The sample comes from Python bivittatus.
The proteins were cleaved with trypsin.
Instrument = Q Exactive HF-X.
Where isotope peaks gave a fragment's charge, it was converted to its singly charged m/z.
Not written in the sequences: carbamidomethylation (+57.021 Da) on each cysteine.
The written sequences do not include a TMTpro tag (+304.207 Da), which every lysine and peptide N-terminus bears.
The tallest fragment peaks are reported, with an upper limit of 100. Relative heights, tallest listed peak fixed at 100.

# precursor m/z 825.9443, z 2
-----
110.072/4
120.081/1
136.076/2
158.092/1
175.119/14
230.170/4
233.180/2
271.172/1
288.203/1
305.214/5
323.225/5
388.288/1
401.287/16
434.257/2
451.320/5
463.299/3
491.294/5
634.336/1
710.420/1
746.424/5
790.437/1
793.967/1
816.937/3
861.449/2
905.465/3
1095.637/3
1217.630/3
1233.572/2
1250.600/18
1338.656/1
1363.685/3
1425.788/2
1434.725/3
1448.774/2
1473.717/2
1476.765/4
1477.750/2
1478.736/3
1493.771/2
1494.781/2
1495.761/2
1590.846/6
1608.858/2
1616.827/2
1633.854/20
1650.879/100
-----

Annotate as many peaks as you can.
  175.119 y1 +R
  288.203 y2 +L
  401.287 y3 +L
  746.424 y6 +VMD
  861.449 y7 +D
  1217.630 y10 +AER
  434.257 b1 +E
  634.336 b3 +AE
  790.437 b4 +R
  905.465 b5 +D
  1250.600 b8 +VMD
  1363.685 b9 +L
  1476.765 b10 +L
  158.092 y1-NH3
  1233.572 b8-NH3
  1448.774 a10
  816.937 parent-H2O²⁺
  1650.879 parent
  305.214 tag ion

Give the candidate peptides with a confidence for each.
EAERDVMDLLR
Confidence: 99%

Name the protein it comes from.
Laminin subunit gamma-1 (LAMC1, A0A9F2N4C2), residues 1063 to 1073.

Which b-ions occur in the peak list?
b1, b3, b4, b5, b8, b9 and b10.

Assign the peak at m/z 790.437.
Identity of m/z 790.437: b4 - the first 4 residues (EAER), charge 1+.

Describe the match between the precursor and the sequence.
Calculated m/z 825.9438 implies an error of +0.5 ppm.